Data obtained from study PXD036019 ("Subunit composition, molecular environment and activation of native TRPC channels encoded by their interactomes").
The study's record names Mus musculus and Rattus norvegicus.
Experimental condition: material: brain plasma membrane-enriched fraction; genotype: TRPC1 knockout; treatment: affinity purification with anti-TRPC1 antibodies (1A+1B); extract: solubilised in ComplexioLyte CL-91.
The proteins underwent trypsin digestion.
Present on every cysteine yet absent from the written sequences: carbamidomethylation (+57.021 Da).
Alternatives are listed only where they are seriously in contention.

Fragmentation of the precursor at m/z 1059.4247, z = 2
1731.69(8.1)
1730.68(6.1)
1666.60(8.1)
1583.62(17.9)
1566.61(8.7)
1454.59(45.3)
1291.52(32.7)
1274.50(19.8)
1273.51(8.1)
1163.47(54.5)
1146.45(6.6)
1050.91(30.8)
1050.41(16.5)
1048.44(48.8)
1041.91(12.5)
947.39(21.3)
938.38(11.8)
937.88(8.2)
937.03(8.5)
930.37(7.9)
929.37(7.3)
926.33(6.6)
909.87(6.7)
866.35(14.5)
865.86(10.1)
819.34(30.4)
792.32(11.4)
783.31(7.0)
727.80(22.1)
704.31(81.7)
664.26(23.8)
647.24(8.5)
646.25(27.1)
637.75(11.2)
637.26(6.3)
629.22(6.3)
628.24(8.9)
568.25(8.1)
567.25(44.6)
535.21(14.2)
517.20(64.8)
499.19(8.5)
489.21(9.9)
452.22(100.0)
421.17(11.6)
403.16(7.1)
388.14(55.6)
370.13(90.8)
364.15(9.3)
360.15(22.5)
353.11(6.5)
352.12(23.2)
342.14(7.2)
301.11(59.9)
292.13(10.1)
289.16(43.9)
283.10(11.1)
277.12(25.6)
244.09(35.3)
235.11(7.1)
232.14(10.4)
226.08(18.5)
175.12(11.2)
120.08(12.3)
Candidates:
1. [Formyl]-SQGSFEYQDTQDHDYGGR - high, 85%
Modified residues: formylation on the N-terminus
Molecular formula: C88H120N26O36
Monoisotopic mass: 2116.8359 Da
Matched intensity: 90%
Precursor neutral mass: 2116.835 Da
Peak labels:
120.08,Imm-F
175.12,y1
226.08,b2-H2O
232.14,y2
235.11,SF internal
244.09,b2
277.12,FE internal
283.10,b3-H2O
289.16,y3
292.13,YQ internal
301.11,b3
360.15,a4
364.15,SFE internal
370.13,b4-H2O
388.14,b4
403.16,EYQ-H2O internal
421.17,EYQ internal
452.22,y4
517.20,b5-H2O
535.21,b5
567.25,y5
568.25,y5 M+1
637.26,y11-H2O^2
637.75,y11-NH3^2
664.26,b6
704.31,y6
727.80,y12^2
783.31,y13-H2O^2
792.32,y13^2
819.34,y7
865.86,y14^2
866.35,y14^2 M+1
929.37,y8-H2O
930.37,y8-NH3
937.88,y16^2
938.38,y16^2 M+1
947.39,y8
1048.44,y9
1050.41,precursor-H2O^2
1050.91,precursor-NH3^2
1146.45,y10-NH3
1163.47,y10
1273.51,y11-H2O
1274.50,y11-NH3
1291.52,y11
1454.59,y12
1566.61,y13-NH3
1583.62,y13
1666.60,b14
1730.68,y14
1731.69,y14 M+1